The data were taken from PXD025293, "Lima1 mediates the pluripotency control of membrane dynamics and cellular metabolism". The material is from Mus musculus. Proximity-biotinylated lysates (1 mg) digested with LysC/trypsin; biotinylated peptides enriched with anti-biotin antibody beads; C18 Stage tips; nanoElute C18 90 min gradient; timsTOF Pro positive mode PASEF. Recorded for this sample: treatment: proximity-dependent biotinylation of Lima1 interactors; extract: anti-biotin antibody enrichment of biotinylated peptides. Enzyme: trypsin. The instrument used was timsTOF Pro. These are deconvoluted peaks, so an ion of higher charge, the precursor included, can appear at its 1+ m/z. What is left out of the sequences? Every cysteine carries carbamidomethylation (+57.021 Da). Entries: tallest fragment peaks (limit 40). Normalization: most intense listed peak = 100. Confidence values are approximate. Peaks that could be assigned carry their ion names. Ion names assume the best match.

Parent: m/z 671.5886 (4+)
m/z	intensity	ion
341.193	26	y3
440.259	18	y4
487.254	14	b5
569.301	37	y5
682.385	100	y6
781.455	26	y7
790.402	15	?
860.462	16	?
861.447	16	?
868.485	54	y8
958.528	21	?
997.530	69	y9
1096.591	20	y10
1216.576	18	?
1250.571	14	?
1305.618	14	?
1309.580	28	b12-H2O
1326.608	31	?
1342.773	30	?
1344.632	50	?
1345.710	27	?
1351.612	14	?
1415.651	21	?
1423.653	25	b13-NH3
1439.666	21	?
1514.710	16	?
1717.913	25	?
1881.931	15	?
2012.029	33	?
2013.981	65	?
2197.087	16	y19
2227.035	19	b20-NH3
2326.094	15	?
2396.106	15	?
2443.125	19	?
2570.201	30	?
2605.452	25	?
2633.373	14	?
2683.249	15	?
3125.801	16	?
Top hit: ATSNLTQEHM(+15.99)PTLFVESVLEVHGK (good)
Modifications: oxidation on M10; Monoisotopic mass: 2682.3323 Da; Precursor mass error: -2.6 ppm; Matched intensity: 43%; Bond coverage: 9 of 23; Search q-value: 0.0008; Protein match: Cullin-2 (Cul2, Q9D4H8); Taxon: Mus musculus; Stretches of unproven order: A1-L5, T6-F14, H22-K24